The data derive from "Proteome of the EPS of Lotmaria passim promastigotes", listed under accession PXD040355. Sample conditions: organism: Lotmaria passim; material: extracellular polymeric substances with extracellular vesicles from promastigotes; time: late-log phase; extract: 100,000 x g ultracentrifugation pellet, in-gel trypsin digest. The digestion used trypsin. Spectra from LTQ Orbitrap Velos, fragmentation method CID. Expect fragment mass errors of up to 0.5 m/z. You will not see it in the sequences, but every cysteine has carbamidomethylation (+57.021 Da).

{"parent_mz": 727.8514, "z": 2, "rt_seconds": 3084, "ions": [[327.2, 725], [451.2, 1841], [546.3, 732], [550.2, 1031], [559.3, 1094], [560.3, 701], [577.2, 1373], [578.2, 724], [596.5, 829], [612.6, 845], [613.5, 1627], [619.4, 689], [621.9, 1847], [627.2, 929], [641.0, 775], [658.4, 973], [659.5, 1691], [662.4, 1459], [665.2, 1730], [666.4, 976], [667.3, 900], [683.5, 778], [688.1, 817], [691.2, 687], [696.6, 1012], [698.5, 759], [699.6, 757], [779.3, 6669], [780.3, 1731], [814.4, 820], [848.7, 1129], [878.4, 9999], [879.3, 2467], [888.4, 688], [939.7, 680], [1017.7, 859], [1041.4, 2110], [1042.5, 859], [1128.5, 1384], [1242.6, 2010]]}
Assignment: IVNSYVNDVM(ox)ER (prob. 99%)
Molecular formula: C61H99N17O22S
Precursor mass error: +0.8 ppm
Matched intensity: 69%
Residues the ladder does not order: I1-V2, M10-R12
Peak annotations: y7 (878.4) | y6 (779.3) | y7 13C (879.3) | y8 (1041.4) | y10 (1242.6) | y10^2+ (621.9) | y3 (451.2) | y6 13C (780.3) | y5 (665.2) | y11-18^2+ (662.4) | y9 (1128.5) | b5 (577.2) | b5-18 (559.3) | y4 (550.2) | y5 13C (666.4) | b6-18 (658.4) | y8 13C (1042.5) | b3 (327.2) | b8-17 (888.4)